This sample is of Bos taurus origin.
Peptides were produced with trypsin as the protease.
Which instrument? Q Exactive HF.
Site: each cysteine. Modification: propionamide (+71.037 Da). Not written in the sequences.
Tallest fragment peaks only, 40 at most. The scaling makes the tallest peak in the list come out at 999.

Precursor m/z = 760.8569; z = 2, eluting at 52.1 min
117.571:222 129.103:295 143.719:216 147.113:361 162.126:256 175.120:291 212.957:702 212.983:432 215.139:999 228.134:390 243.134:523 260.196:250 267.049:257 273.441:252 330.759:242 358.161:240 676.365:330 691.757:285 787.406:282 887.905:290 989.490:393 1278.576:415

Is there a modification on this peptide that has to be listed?
No.

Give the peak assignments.
129.103 y1-H2O, 147.113 y1, 215.139 a2, 243.134 b2, 260.196 y2, 358.161 b3, 676.365 y5, 1278.576 y10

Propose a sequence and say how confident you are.
* LEDCGQQWTELK [99%]

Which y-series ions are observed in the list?
y1, y2, y5 and y10.

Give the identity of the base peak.
Assignment for m/z 215.139: a2, i.e. the first 2 residues (LE), charge 1+, minus CO.

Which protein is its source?
5-hydroxyisourate hydrolase (URAH, A0A3Q1MKT2), residues 200 to 211.